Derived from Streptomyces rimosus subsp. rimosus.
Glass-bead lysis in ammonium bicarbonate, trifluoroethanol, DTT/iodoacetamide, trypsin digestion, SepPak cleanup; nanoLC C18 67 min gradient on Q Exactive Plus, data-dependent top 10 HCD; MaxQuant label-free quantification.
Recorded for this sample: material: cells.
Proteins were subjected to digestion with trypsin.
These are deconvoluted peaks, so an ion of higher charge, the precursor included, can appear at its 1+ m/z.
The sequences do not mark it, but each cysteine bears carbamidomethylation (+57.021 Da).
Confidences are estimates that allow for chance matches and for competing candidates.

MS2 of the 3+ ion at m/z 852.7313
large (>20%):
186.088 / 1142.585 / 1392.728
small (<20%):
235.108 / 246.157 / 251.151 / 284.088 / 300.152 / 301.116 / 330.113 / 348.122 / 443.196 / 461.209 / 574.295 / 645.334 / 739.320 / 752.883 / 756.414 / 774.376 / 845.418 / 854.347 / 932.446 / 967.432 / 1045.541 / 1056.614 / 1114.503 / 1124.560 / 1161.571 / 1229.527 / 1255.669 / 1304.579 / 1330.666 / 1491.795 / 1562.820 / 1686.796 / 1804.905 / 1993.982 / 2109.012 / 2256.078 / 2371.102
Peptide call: NADFDGDQMAVHLPLSAEAQAEAR (very strong, 99%)
Modifications: none; Elemental formula: C107H166N32O39S; Source protein: DNA-directed RNA polymerase subunit beta' (rpoC, A0ABY3Z3N9); Location: 533-556; Termini: one end was not made by the enzyme
Fragment matches:
| m/z | ion |
|---|---|
| 1142.585 | y(11) |
| 1392.728 | y(13) |
| 186.088 | b(2) |
| 1255.669 | y(12) |
| 2371.102 | y(22) |
| 2109.012 | y(20) |
| 932.446 | y(9) |
| 1993.982 | y(19) |
| 301.116 | b(3) |
| 2256.078 | y(21) |
| 645.334 | y(6) |
| 246.157 | y(2) |
| 1491.795 | y(14) |
| 574.295 | y(5) |
| 845.418 | y(8) |
| 774.376 | y(7) |
| 1804.905 | y(17)-NH3 |
| 251.151 | internal HL |
| 1562.820 | y(15) |
| 284.088 | b(3)-NH3 |